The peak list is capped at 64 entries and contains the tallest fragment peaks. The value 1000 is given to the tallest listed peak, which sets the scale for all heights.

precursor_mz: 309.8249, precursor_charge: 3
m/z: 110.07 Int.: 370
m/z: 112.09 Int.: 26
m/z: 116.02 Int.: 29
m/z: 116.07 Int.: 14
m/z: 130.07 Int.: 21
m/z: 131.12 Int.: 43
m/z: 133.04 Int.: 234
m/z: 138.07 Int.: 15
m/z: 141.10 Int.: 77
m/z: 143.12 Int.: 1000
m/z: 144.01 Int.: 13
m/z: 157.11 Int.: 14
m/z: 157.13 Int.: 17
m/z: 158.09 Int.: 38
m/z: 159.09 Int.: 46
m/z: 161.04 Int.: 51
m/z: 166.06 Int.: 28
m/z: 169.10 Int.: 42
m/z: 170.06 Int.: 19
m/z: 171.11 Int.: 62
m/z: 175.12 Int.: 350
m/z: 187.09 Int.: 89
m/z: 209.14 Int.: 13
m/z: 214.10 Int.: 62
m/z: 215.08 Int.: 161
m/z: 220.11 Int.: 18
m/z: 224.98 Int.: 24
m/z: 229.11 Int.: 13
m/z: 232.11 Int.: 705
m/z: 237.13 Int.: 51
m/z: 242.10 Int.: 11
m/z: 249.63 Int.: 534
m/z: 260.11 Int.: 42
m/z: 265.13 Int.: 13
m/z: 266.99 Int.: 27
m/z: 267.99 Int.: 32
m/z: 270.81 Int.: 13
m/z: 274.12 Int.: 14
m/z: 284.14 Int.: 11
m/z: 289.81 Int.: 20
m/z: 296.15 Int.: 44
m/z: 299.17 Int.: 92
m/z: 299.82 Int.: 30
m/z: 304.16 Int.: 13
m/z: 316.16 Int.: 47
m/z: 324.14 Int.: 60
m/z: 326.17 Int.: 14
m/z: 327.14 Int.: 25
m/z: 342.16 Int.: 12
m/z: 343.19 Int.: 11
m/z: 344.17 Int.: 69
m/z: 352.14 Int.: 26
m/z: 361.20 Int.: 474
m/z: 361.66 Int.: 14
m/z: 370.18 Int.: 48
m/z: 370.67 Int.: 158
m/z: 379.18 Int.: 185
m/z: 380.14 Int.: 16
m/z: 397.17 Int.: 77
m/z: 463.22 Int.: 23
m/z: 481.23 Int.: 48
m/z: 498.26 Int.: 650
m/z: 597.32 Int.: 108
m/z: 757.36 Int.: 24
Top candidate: GLC(+57.02)VHWR
ID confidence: 99%
Formula: C41H62N14O9S; Calculated mass: 926.4545 Da; Cleavages seen: 5 of 6; From protein: von Willebrand factor (vwf, A0ABM3CDC4); Measured neutral mass: 926.453 Da; Residues the ladder does not order: G1-L2
Assigned peaks: 175.12 (y1) | 361.20 (y2) | 498.26 (y3) | 249.63 (y3 2+) | 597.32 (y4) | 299.17 (y4 2+) | 757.36 (y5) | 379.18 (y5 2+) | 171.11 (b2) | 284.14 (b5 2+) | 157.11 (y1-H2O) | 158.09 (y1-NH3) | 343.19 (y2-H2O) | 344.17 (y2-NH3) | 481.23 (y3-NH3) | 370.67 (y5-NH3 2+) | 143.12 (a2) | 209.14 (int VH-CO) | 232.11 (int C(+57.02)V-CO) | 237.13 (int VH) | 260.11 (int C(+57.02)V) | 274.12 (int LC(+57.02)) | 296.15 (int HW-CO) | 324.14 (int HW) | 397.17 (int C(+57.02)VH) | 110.07 (Imm-H) | 112.09 (Imm-R-NH3) | 133.04 (Imm-C(cam)) | 159.09 (Imm-W)

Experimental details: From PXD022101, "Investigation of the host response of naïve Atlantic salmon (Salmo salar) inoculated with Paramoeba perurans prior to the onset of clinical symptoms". Sample source (organism): Salmo salar. The sample: material: blood serum. The digesting enzyme was trypsin. Fragmentation by HCD; spectra measured on Q Exactive.